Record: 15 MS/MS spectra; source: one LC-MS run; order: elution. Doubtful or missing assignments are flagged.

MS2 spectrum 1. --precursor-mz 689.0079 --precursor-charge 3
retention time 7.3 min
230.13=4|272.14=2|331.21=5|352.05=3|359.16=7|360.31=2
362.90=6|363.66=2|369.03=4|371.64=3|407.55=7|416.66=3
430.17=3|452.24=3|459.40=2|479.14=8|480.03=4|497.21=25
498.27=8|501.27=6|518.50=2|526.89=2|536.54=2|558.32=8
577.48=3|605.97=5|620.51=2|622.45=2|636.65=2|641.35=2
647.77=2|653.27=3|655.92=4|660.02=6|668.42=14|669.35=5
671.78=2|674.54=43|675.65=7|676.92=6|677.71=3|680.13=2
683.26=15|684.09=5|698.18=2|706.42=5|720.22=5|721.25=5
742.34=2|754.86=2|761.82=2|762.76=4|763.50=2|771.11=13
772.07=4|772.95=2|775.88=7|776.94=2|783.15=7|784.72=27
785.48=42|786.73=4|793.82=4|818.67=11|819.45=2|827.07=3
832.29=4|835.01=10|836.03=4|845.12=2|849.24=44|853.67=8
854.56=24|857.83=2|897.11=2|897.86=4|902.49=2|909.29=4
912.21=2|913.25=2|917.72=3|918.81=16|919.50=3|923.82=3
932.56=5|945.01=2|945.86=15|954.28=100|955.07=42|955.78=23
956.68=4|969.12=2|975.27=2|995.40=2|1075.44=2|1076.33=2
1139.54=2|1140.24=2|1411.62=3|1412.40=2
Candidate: not identified

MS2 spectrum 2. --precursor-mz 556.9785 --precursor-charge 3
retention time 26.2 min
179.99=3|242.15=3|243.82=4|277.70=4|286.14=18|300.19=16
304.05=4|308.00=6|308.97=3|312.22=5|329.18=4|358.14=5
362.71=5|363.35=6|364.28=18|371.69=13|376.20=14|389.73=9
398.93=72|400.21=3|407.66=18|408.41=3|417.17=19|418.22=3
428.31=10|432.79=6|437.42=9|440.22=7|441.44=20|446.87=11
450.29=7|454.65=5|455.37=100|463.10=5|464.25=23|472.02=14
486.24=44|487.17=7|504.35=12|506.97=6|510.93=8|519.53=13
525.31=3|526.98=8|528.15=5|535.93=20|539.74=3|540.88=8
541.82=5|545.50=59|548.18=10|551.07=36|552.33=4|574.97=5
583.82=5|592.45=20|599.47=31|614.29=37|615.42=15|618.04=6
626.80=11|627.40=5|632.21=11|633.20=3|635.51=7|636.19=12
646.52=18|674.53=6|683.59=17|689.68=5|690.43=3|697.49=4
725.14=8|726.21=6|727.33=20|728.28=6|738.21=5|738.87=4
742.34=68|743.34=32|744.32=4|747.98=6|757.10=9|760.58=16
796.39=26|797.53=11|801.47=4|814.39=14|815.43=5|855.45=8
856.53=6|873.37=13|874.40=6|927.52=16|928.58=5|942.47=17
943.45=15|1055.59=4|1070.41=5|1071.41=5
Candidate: none found

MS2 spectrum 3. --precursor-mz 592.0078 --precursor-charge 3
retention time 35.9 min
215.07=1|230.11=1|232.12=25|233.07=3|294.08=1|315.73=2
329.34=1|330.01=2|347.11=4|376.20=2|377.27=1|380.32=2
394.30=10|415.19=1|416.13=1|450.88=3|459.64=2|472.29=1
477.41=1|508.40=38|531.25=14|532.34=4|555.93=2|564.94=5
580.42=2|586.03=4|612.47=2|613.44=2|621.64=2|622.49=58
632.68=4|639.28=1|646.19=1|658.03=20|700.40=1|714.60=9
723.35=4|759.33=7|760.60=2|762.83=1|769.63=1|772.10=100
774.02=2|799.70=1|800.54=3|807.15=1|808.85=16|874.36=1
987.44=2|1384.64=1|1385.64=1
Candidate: [TMT6plex]-K[TMT6plex]AELDIDALN[Deamidated]GR
Est. probability: 0.99
Elemental formula: C71[13C]8H134N18[15N]2O25 | Calculated mass: 1773.0038 Da | Organism: Homo sapiens
Assigned peaks: {"232.12": "y2", "347.11": "y3", "394.30": "b3 2+", "450.88": "b4 2+", "508.40": "b5 2+", "531.25": "y5", "532.34": "y5 M+1", "555.93": "b6-H2O 2+", "564.94": "b6 2+", "622.49": "b7 2+", "658.03": "b8 2+", "714.60": "b9 2+", "759.33": "y7", "772.10": "b10 2+", "800.54": "b11 2+", "874.36": "y8", "987.44": "y9"}

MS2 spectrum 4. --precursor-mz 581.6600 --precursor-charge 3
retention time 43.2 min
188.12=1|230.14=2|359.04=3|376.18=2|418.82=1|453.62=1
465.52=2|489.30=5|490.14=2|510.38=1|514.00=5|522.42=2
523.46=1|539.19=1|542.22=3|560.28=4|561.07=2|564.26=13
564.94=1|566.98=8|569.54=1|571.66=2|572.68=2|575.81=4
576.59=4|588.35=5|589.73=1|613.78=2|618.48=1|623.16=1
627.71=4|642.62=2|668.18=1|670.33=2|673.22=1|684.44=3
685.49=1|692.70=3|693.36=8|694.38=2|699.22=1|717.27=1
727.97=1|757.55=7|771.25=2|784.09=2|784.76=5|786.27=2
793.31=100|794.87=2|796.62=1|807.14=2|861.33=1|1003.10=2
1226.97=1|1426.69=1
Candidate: [TMT6plex]-ETYLGPNEVLK[TMT6plex] + a sodium ion in place of a proton (+21.982 Da) (site open)
Est. probability: 0.90
Organism: Homo sapiens
Assigned peaks: {"359.04": "b1", "376.18": "y1", "489.30": "y2", "490.14": "y2 M+1", "575.81": "parent-H2O 3+", "588.35": "y3", "627.71": "b9 2+", "642.62": "y9 2+", "693.36": "y10 2+", "793.31": "b5"}

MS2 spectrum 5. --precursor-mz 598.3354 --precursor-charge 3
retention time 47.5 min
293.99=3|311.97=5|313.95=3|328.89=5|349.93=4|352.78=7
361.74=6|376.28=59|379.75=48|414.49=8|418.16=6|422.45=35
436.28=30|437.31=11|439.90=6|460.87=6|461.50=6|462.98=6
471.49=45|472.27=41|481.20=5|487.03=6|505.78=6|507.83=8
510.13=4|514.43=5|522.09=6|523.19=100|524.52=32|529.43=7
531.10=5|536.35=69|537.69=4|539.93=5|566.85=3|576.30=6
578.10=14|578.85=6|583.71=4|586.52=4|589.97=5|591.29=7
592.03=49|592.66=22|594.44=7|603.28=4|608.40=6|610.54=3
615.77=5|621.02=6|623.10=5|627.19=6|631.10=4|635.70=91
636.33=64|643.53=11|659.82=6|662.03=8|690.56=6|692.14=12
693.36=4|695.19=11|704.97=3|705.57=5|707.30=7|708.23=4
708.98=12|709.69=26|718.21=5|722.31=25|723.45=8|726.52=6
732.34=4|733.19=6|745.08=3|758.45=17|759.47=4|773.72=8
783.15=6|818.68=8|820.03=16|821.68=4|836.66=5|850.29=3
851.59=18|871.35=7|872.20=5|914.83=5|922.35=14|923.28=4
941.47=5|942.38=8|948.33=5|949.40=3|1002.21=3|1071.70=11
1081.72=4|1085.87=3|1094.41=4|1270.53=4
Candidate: [TMT6plex]-LYHDIAQ[Deamidated]QAFK[TMT6plex]
Est. probability: 0.99
Elemental formula: C78[13C]8H131N17[15N]2O22 | Calculated mass: 1791.9925 Da | Organism: Homo sapiens
Assigned peaks: {"376.28": "y1", "379.75": "b4 2+", "436.28": "b5 2+", "471.49": "b6 2+", "523.19": "y2", "536.35": "b7 2+", "592.66": "parent-H2O 3+", "594.44": "y3", "636.33": "b9 2+", "643.53": "b3", "709.69": "b10 2+", "722.31": "y4", "723.45": "y4 M+1", "758.45": "b4", "759.47": "b4 M+1", "851.59": "y5", "922.35": "y6", "923.28": "y6 M+1", "1071.70": "b7"}

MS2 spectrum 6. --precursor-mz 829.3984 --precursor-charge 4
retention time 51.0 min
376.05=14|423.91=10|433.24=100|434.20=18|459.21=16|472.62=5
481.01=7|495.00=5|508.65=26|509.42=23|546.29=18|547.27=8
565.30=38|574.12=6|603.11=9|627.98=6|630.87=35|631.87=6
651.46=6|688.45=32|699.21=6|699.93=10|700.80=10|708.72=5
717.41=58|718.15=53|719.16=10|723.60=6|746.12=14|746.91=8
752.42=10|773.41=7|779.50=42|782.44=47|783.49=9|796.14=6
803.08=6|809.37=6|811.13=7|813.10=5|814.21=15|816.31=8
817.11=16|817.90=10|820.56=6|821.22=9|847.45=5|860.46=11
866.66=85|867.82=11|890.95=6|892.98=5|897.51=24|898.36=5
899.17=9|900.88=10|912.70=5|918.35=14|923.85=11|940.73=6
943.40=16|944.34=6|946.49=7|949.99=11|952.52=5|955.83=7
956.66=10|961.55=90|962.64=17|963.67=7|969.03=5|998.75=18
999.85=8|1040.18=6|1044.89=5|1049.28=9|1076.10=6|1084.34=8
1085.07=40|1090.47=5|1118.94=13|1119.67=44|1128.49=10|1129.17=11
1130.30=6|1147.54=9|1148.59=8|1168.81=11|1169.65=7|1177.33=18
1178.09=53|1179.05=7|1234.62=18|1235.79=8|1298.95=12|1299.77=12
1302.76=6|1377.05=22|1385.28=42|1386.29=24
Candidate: [TMT6plex]-RTDEDAVLMDGMTESDTASVNEN[Deamidated]GLGK[TMT6plex]
Est. probability: 0.70
Lower-ranked matches: [TMT6plex]-RTDEDAVLMDGMTESDTASVN[Deamidated]ENGLGK[TMT6plex] 0.15
These differ only in where the modification sits.
Organism: Homo sapiens
Assigned peaks, taking the likeliest candidate: {"376.05": "y1", "423.91": "b5 2+", "433.24": "y2", "434.20": "y2 M+1", "459.21": "a2 or b6 2+", "508.65": "b7 2+", "546.29": "y3", "547.27": "y3 M+1", "565.30": "b8 2+", "603.11": "y4", "630.87": "b9 2+", "688.45": "b10 2+", "718.15": "y5 or y12 2+", "782.44": "b12 2+", "847.45": "y6", "897.51": "b14 2+", "943.40": "y7-H2O", "944.34": "y7-H2O M+1", "961.55": "y7", "962.64": "y7 M+1", "998.75": "b16 2+", "1049.28": "b17 2+", "1118.94": "b19-H2O 2+", "1128.49": "b19 2+", "1147.54": "y9", "1148.59": "y9 M+1", "1177.33": "b20 2+", "1234.62": "b21 2+", "1298.95": "b22 2+", "1385.28": "b24 2+"}

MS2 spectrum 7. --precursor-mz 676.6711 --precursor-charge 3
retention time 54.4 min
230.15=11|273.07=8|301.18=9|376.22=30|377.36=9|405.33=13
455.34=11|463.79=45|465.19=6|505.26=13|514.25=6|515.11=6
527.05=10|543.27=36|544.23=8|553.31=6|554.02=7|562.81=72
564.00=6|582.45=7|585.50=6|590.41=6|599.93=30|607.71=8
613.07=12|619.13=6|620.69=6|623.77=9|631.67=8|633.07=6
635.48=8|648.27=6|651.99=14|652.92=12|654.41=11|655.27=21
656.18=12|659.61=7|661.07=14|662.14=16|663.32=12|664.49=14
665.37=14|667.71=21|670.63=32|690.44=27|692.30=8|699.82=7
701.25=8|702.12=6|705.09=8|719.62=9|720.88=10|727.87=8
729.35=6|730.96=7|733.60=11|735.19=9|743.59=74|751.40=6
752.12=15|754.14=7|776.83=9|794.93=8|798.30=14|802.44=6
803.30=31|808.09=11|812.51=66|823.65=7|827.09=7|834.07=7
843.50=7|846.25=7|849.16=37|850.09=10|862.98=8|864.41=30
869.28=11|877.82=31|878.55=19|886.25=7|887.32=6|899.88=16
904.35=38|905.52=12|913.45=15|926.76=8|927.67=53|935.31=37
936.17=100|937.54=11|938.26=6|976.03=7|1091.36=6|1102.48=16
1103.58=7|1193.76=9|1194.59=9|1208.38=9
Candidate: [TMT6plex]-ALEFIPSDQQNEMVR with a sodium ion in place of a proton (+21.982 Da); the site is not settled
Est. probability: 0.90
Organism: Homo sapiens
Assigned peaks: {"273.07": "a1", "301.18": "b1", "405.33": "y3", "463.79": "y7 2+", "543.27": "b3", "544.23": "b3 M+1", "613.07": "y10 2+", "670.63": "parent-H2O 3+", "690.44": "b4", "727.87": "b11-H2O 2+", "743.59": "y12 2+", "798.30": "y6", "803.30": "b5 or b12-H2O 2+", "808.09": "y13 2+", "812.51": "b12 2+", "864.41": "y14 2+", "877.82": "b13 2+", "927.67": "b14 2+", "1102.48": "b8", "1103.58": "b8 M+1"}

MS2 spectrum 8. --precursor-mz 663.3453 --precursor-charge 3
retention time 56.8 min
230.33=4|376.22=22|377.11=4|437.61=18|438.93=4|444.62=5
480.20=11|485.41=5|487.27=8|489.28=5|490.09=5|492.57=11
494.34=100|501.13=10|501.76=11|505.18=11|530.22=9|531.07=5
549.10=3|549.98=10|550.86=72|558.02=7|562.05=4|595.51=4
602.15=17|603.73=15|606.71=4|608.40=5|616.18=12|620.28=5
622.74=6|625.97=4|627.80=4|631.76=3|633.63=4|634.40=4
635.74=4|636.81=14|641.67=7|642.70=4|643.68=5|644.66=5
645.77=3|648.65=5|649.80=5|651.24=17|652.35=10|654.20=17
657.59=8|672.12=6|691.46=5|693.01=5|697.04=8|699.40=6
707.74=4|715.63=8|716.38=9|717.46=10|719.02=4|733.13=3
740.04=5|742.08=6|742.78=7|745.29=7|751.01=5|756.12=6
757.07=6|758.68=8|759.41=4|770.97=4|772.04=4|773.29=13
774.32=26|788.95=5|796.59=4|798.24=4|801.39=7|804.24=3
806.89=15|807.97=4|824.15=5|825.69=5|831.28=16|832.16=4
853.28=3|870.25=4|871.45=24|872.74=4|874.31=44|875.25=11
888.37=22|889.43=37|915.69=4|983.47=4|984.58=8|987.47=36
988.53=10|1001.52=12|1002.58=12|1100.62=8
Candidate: [TMT6plex]-ASEVEEILDGND[Dehydrated]EK[TMT6plex]
Est. probability: 0.70
Lower-ranked matches: [TMT6plex]-ASEVEEILDGNDE[Dehydrated]K[TMT6plex] 0.15
These differ only in where the modification sits.
Organism: Homo sapiens
Assigned peaks, taking the likeliest candidate: {"376.22": "y1", "377.11": "y1 M+1", "487.27": "y2-H2O", "489.28": "a3", "494.34": "b7 2+", "501.13": "y7 2+", "505.18": "y2", "550.86": "b8 2+", "602.15": "y3", "616.18": "b4", "636.81": "b10 2+", "657.59": "parent-H2O 3+", "716.38": "y4", "745.29": "b5", "773.29": "y5", "806.89": "b13 2+", "874.31": "b6", "875.25": "b6 M+1", "888.37": "y6", "987.47": "b7", "988.53": "b7 M+1", "1001.52": "y7", "1100.62": "b8"}

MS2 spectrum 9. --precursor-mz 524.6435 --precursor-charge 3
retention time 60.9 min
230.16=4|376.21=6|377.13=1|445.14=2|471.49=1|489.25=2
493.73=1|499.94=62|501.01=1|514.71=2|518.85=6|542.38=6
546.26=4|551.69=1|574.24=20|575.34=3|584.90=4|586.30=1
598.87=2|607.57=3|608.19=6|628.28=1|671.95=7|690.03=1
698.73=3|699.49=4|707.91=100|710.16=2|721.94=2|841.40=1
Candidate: unassigned

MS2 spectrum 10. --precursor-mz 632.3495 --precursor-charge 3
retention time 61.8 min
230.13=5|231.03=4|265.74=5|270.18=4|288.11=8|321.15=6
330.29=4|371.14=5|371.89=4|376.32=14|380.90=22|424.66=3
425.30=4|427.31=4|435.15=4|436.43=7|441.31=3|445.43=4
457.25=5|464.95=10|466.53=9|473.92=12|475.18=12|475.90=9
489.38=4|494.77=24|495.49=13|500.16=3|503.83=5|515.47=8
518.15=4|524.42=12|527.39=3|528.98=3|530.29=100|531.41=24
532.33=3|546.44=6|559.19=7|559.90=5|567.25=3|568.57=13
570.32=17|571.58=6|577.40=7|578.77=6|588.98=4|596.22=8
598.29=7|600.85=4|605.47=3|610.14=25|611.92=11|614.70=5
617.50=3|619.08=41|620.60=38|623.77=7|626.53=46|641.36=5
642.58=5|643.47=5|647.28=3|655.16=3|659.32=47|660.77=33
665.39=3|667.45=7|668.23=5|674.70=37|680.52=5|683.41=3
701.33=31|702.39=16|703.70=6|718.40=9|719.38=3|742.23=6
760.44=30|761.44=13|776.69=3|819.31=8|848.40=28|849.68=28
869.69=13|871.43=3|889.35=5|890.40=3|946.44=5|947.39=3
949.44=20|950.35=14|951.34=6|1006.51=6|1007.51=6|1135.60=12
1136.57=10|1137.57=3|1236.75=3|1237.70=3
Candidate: [TMT6plex]-NILMFTGETEAT[Dehydrated]K[TMT6plex]
Est. probability: 0.90
Elemental formula: C79[13C]8H141N17[15N]2O25S | Calculated mass: 1894.0276 Da | Organism: Homo sapiens
Assigned peaks: {"376.32": "y1", "380.90": "y5 2+", "457.25": "b2", "473.92": "y7 2+", "475.18": "b6 2+", "494.77": "b7-H2O 2+", "524.42": "y8 2+", "530.29": "y3", "531.41": "y3 M+1", "568.57": "b8 2+", "570.32": "b3", "619.08": "b9 2+", "626.53": "parent-H2O 3+", "641.36": "y4-H2O", "659.32": "y4", "701.33": "b4", "702.39": "b4 M+1", "760.44": "y5 or b12 2+", "848.40": "b5", "889.35": "y6", "890.40": "y6 M+1", "946.44": "y7", "947.39": "y7 M+1", "949.44": "b6", "950.35": "b6 M+1", "1006.51": "b7", "1135.60": "b8", "1136.57": "b8 M+1"}

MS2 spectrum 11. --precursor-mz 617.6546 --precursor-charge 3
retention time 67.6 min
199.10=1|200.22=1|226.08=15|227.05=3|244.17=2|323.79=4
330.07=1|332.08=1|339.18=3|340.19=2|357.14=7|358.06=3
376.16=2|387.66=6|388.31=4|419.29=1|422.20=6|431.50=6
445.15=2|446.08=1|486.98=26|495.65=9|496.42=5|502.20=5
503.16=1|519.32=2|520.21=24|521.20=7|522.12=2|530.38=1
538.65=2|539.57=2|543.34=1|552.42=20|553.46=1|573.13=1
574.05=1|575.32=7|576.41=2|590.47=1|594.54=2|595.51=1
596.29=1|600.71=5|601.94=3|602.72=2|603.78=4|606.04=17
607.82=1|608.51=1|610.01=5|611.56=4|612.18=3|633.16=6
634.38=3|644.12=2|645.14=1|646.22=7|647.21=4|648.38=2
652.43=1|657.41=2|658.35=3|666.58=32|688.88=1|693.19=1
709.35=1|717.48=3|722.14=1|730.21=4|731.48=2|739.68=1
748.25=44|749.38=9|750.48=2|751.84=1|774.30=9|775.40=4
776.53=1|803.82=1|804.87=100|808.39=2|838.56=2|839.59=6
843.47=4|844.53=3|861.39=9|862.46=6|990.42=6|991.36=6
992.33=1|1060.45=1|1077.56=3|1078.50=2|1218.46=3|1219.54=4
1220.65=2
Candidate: [TMT6plex]-MDVAQSELDIYLS[Dehydrated]R
Est. probability: 0.90
Elemental formula: C78[13C]4H132N19[15N]O26S | Calculated mass: 1849.9447 Da | Organism: Homo sapiens
Assigned peaks: {"226.08": "y2-H2O", "244.17": "y2", "339.18": "y3-H2O", "357.14": "y3", "495.65": "y8 2+ or b7 2+", "502.20": "y4-H2O", "503.16": "y4-H2O M+1", "520.21": "y4", "521.20": "y4 M+1", "552.42": "b8 2+", "575.32": "b3", "576.41": "b3 M+1", "600.71": "b9-H2O 2+", "646.22": "b4", "666.58": "b10 2+", "748.25": "y6", "749.38": "y6 M+1", "774.30": "b5", "775.40": "b5 M+1", "804.87": "b12 2+", "861.39": "b6 or y7", "1077.56": "y9", "1078.50": "y9 M+1", "1218.46": "b9"}

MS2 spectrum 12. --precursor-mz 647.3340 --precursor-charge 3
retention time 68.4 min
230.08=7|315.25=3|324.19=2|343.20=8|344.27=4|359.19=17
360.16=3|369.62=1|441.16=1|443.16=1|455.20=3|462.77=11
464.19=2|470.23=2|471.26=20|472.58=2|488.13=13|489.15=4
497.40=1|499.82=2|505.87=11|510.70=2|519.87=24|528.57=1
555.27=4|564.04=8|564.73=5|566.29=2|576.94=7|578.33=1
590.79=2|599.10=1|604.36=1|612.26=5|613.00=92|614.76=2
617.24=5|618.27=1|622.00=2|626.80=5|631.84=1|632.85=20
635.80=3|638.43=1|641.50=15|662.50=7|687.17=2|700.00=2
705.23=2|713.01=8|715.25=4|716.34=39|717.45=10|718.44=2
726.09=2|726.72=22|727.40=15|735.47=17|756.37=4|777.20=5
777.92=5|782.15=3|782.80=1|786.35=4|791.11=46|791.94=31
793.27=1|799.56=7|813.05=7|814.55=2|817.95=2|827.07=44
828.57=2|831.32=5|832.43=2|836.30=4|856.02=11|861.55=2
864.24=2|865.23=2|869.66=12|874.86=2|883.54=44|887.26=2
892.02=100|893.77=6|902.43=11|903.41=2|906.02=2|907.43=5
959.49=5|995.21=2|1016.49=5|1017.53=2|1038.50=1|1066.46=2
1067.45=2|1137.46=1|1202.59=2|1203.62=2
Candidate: [TMT6plex]-LQPFATEADVEEALR with a sodium ion in place of a proton (+21.982 Da) (unlocalised)
Est. probability: 0.90
Organism: Homo sapiens
Assigned peaks: {"315.25": "a1", "343.20": "b1", "359.19": "y3", "360.16": "y3 M+1", "470.23": "y4-H2O", "471.26": "b2", "488.13": "y4", "489.15": "y4 M+1", "519.87": "b7 2+", "555.27": "b8 2+", "613.00": "b9 2+", "617.24": "y5", "618.27": "y5 M+1", "641.50": "parent-H2O 3+", "715.25": "b4", "716.34": "y6", "717.45": "y6 M+1", "735.47": "y13 2+", "786.35": "b5", "791.11": "b12 2+", "799.56": "y14 2+", "817.95": "b13-H2O 2+", "827.07": "b13 2+", "831.32": "y7", "832.43": "y7 M+1", "883.54": "b14 2+", "902.43": "y8", "903.41": "y8 M+1", "1038.50": "b7"}

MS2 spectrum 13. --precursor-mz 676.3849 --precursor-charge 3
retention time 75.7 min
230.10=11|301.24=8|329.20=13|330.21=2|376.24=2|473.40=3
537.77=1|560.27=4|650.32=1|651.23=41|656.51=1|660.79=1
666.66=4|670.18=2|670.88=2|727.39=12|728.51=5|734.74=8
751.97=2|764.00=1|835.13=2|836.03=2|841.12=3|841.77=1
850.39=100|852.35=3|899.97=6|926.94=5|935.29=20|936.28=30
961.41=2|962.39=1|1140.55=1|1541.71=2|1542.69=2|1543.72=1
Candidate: [TMT6plex]-VPVSDLLLSYESPK[TMT6plex] with a sodium ion in place of a proton (+21.982 Da); the site is not settled
Est. probability: 0.90
Organism: Homo sapiens
Assigned peaks: {"301.24": "a1", "329.20": "b1", "376.24": "y1", "473.40": "y2", "560.27": "y3", "651.23": "y9 2+", "727.39": "b5", "728.51": "b5 M+1", "734.74": "b11 2+", "841.12": "y13-H2O 2+", "850.39": "y13 2+", "961.41": "y6", "962.39": "y6 M+1"}

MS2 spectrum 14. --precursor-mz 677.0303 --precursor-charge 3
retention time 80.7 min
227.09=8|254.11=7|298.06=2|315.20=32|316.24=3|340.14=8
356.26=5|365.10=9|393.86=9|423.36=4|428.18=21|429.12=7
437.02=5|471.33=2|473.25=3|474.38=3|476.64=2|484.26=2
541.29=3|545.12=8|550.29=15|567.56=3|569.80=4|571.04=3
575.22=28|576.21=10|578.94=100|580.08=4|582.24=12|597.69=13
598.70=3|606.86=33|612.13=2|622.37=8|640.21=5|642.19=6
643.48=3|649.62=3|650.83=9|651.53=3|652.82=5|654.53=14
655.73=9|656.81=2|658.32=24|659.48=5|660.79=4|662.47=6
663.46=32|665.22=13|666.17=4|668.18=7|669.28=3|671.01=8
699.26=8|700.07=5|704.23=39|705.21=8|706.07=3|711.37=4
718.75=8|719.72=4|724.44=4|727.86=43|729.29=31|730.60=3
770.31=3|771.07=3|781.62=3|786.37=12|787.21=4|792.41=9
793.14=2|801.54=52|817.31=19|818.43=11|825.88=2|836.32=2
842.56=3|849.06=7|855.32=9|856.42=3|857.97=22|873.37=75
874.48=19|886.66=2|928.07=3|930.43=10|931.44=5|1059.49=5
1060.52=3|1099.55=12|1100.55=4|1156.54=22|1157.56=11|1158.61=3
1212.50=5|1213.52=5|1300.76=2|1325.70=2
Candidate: [TMT6plex]-DAELAGSPELLEFLGT[Dehydrated]R
Est. probability: 0.90
Elemental formula: C88[13C]4H146N21[15N]O29 | Calculated mass: 2028.0731 Da | Organism: Homo sapiens
Assigned peaks: {"298.06": "y3-NH3", "315.20": "y3", "365.10": "b5 2+", "393.86": "b6 2+", "428.18": "y4", "429.12": "y4 M+1", "545.12": "b3", "550.29": "b9 2+", "575.22": "y5", "576.21": "y5 M+1", "578.94": "y10 2+", "597.69": "b10-H2O 2+", "606.86": "b10 2+", "622.37": "y11 2+", "650.83": "y12 2+", "654.53": "b11-H2O 2+", "658.32": "b4", "659.48": "b4 M+1", "663.46": "b11 2+", "671.01": "parent-H2O 3+", "704.23": "y6", "705.21": "y6 M+1", "727.86": "b12 2+", "729.29": "b5", "786.37": "b6", "787.21": "b6 M+1", "792.41": "b13-H2O 2+", "801.54": "b13 2+", "817.31": "y7", "818.43": "y7 M+1", "855.32": "b7-H2O", "856.42": "b7-H2O M+1", "857.97": "b14 2+", "873.37": "b7", "874.48": "b7 M+1", "930.43": "y8", "931.44": "y8 M+1", "1059.49": "y9", "1060.52": "y9 M+1", "1099.55": "b9", "1100.55": "b9 M+1", "1156.54": "y10", "1157.56": "y10 M+1", "1212.50": "b10", "1213.52": "b10 M+1", "1300.76": "y12", "1325.70": "b11"}

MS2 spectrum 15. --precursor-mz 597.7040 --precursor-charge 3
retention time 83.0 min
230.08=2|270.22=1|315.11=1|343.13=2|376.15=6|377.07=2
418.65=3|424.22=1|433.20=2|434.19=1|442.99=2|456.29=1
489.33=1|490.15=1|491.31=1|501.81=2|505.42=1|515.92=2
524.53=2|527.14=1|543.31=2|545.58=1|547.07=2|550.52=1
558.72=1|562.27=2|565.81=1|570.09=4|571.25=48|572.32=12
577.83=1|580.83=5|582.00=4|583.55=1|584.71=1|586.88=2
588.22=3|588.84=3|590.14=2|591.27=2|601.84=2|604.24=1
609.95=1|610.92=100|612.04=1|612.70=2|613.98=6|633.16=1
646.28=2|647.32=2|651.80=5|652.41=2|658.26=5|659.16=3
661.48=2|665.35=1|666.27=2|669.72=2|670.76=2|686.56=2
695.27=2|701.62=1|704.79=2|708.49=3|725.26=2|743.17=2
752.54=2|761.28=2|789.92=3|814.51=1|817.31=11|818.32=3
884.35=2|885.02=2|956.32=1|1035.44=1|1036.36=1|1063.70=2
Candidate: [TMT6plex]-LLDPSAEIIVLK[TMT6plex] plus a sodium ion in place of a proton (+21.982 Da), site not determined
Est. probability: 0.90
Organism: Homo sapiens
Assigned peaks: {"343.13": "b1", "376.15": "y1", "562.27": "y8 2+", "571.25": "b3", "572.32": "b3 M+1", "588.22": "y3", "610.92": "y9 2+", "651.80": "b10 2+", "708.49": "b11 2+"}

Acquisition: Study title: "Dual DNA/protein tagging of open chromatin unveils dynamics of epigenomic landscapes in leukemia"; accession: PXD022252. Sampled organism(s): Homo sapiens. Conditions of this sample: material: nuclear lysate; extract: streptavidin enrichment of biotin-tagged chromatin proteins. Proteolytic enzyme: trypsin. Instrument = LTQ Orbitrap; fragmentation = CID. Fragments were measured at unit resolution, so match them within 0.5 m/z.